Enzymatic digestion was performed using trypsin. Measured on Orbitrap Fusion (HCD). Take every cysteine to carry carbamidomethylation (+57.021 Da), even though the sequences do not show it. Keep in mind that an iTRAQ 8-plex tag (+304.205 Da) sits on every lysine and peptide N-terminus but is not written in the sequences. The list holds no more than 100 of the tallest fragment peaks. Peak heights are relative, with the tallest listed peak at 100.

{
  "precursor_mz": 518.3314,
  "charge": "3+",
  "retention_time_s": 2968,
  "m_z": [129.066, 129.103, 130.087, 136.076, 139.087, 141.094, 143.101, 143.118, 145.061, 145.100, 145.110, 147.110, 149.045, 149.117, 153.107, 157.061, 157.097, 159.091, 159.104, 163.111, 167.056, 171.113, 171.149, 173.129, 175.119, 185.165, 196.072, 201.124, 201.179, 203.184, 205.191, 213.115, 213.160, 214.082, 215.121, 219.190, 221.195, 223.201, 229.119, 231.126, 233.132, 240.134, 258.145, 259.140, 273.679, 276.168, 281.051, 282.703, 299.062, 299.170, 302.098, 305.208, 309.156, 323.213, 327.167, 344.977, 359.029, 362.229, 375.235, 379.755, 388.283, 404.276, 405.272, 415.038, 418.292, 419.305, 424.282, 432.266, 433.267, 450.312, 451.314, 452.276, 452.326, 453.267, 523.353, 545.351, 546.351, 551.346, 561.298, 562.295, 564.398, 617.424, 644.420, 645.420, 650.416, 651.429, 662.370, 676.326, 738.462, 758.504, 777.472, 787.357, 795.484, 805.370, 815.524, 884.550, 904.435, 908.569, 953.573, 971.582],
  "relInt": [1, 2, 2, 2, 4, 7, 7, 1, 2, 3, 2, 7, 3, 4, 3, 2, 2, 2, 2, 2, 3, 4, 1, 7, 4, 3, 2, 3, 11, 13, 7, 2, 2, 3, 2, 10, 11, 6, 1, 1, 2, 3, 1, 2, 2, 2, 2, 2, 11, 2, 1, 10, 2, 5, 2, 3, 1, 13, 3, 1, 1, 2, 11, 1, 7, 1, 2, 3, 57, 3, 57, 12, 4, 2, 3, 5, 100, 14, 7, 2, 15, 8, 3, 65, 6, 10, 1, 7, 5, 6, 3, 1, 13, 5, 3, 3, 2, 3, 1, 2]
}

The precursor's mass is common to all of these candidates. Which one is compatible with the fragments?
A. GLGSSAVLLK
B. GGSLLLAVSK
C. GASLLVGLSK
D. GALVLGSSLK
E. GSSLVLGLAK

Best fit: D

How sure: 99%
Marked peaks: int(LG-CO) = 143.118; int(GS) = 145.061; int(LG) = 171.113; int(SL-CO) = 173.129; int(LV-CO) = 185.165; int(SL) = 201.124; int(LV) = 213.160; int(LGS-H2O) = 240.134; int(LGS) = 258.145; y2++ = 282.703; b1 = 362.229; a2 = 405.272; b2 = 433.267; y1 = 451.314; b3 = 546.351; y2 = 564.398; a4 = 617.424; b4 = 645.420; y3 = 651.429; y4 = 738.462; b5 = 758.504; y5-H2O = 777.472; y5 = 795.484; b6 = 815.524; b7-H2O = 884.550; y6 = 908.569; b8-H2O = 971.582